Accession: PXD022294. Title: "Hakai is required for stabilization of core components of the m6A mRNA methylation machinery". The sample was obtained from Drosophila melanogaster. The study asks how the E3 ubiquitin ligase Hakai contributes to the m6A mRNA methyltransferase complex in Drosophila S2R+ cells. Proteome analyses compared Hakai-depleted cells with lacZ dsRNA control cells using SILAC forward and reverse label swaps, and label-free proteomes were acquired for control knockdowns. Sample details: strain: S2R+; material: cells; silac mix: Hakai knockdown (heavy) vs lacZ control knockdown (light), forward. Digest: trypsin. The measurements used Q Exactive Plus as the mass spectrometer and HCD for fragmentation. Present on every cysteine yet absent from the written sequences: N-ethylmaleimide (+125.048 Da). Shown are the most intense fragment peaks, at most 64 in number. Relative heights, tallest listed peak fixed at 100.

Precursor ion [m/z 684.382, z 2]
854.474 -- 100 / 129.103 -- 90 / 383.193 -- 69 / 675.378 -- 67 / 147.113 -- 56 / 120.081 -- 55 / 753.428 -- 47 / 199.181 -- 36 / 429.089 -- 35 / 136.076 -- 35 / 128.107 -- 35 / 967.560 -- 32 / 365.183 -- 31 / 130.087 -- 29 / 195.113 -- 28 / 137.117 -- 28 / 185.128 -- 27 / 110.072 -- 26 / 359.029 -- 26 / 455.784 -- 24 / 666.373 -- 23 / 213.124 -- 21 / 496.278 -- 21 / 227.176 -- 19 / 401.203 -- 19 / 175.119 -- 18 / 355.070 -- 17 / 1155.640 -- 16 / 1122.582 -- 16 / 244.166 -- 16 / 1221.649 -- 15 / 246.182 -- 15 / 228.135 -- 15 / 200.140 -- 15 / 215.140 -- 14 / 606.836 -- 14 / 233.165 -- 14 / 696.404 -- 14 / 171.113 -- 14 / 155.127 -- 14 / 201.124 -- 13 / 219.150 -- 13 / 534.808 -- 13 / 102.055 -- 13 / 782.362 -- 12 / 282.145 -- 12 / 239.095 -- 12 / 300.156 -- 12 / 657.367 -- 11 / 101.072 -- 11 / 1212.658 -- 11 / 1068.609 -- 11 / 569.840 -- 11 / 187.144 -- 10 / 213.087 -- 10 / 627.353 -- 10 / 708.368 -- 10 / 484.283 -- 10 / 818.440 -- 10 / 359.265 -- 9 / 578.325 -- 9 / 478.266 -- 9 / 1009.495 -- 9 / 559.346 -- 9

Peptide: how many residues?
The peptide has 13 residues.

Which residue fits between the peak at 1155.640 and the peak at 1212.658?
Gap of 57.018 observed, consistent with residue mass 57.021 for glycine (G).

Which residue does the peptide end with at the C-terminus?
The residue is lysine (K).

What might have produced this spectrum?
[Acetyl]-LGSTITGHAELVK
Reliability: 0.85

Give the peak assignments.
147.113 y1, 246.182 y2, 359.265 y3, 559.346 y5, 696.404 y6, 753.428 y7, 854.474 y8, 967.560 y9, 484.283 y9 2+, 1068.609 y10, 534.808 y10 2+, 1155.640 y11, 578.325 y11 2+, 1212.658 y12, 606.836 y12 2+, 213.124 b2, 300.156 b3, 401.203 b4, 1009.495 b10, 1122.582 b11, 1221.649 b12, 129.103 y1-H2O, 130.087 y1-NH3, 195.113 b2-H2O, 282.145 b3-H2O, 383.193 b4-H2O, 496.278 b5-H2O, 128.107 a1, 185.128 a2, 675.378 precursor-H2O 2+, 187.144 internal-TI-CO, 215.140 internal-TI, 102.055 imm E, 110.072 imm H

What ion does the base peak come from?
The peak at m/z 854.474 belongs to y8, i.e. the last 8 residues (TGHAELVK), charge 1+.

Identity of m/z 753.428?
The ion y7 accounts for m/z 753.428: the last 7 residues (GHAELVK), charge 1+.

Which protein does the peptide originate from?
Apoptosis inhibitor 5 homolog (cass, Q9V431), residues 205 to 217.